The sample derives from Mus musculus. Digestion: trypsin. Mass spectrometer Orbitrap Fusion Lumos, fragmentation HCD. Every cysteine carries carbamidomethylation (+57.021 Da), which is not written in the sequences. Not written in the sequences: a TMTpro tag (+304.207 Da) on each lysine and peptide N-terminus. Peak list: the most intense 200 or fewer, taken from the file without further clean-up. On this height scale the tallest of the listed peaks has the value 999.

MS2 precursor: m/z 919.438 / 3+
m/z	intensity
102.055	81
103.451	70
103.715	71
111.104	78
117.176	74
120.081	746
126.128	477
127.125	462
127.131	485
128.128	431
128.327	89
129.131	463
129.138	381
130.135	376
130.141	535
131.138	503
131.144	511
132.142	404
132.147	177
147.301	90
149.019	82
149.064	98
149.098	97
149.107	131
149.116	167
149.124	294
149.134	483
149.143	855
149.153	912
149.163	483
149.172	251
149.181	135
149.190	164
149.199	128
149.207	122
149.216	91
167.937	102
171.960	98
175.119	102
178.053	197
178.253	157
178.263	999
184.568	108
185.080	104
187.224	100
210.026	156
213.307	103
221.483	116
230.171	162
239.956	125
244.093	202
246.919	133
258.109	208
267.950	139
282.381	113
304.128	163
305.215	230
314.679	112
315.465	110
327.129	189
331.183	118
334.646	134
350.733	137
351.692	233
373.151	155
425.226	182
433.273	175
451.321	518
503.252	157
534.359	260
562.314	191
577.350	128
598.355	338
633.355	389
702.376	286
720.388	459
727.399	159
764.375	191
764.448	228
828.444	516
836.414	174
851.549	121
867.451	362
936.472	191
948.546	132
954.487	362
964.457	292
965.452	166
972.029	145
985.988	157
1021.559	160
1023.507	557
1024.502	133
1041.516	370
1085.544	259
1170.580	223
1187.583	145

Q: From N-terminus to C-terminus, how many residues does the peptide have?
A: 20 residues long.

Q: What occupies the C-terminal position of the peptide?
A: K, lysine.

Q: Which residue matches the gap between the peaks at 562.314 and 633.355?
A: The distance between the peaks is 71.041, which fits the residue mass of alanine (A), 71.037.

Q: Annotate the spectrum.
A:
451.321: y1
598.355: y2
727.399: y3
828.444: y4
433.273: b1
562.314: b2
633.355: b3
720.388: b4
867.451: b5
954.487: b6
1041.516: b7
534.359: y2-CH4SO
764.448: y4-CH4SO
1085.544: y7-CH4SO
702.376: b4-H2O
936.472: b6-H2O
1023.507: b7-H2O
1170.580: b8-H2O
102.055: immonium E
120.081: immonium F
305.215: intact tag
126.128: reporter ion
127.125: reporter ion
127.131: reporter ion
128.128: reporter ion
129.131: reporter ion
129.138: reporter ion
130.135: reporter ion
130.141: reporter ion
131.138: reporter ion
131.144: reporter ion
132.142: reporter ion
132.147: reporter ion
1024.502: b7-H2O isotope

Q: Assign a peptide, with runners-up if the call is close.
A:
1. QEASFSSFSSSSASSM[+15.9949]TEM[+15.9949]K (0.99)

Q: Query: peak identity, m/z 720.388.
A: The signal at m/z 720.388 is annotated b4: the first 4 residues (QEAS), charge 1+.